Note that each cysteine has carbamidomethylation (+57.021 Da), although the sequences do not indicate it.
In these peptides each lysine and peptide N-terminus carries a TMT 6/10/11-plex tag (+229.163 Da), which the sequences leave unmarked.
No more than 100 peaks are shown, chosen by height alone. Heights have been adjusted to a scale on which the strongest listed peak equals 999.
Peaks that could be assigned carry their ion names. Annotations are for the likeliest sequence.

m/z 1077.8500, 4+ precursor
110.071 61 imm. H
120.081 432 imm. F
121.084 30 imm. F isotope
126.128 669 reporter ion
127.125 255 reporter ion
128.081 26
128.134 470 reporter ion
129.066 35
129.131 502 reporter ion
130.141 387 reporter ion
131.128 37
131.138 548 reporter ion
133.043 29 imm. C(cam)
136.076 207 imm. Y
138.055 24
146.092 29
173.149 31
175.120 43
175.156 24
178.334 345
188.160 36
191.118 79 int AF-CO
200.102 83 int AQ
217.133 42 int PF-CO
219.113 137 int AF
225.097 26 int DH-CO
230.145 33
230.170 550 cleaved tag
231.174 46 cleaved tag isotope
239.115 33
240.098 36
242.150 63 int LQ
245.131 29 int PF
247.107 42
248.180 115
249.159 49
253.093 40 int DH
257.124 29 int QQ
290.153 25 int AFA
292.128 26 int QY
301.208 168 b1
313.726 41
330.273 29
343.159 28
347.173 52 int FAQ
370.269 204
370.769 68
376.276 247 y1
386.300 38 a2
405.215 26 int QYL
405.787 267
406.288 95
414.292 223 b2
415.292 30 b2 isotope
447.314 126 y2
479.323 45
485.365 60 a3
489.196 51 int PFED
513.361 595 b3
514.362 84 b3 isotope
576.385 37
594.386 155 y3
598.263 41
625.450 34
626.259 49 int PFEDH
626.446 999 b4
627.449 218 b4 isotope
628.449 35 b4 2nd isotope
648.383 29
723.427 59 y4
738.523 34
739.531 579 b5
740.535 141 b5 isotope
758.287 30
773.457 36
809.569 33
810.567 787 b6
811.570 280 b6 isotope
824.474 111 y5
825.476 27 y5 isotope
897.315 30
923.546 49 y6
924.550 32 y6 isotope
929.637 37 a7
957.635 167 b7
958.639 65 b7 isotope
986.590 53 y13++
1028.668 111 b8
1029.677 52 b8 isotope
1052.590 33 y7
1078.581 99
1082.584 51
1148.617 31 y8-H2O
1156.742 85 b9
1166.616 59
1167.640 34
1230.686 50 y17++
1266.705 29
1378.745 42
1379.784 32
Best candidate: ALVLIAFAQYLQQCPFEDHVKLVNEVTEFAK (prob. 99%)
PTMs: only the fixed ones; Theoretical neutral mass: 4307.3637 Da; Error: +1.7 ppm; Backbone bonds with an ion: 18 of 30; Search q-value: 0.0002; From protein: Albumin (ALB, P02768); Location: 45-75; Species: Homo sapiens; Measured neutral mass: 4307.371 Da; Residues the ladder does not order: Y10-C14, P15-D18, H19-N24

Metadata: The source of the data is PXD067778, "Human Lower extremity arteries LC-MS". The sample material stems from Homo sapiens. The study screens proteins in lower extremity arteries from patients with type 2 diabetes and from non-diabetic controls to find therapeutic targets for diabetic vascular complications. Three diabetic and three control artery samples, obtained at amputation, were labelled with a 6-plex TMT and measured together in repeated injections. Recorded for this sample: material: lower extremity artery. Proteins were digested with trypsin. Instrument = TripleTOF 5600; fragmentation = HCD.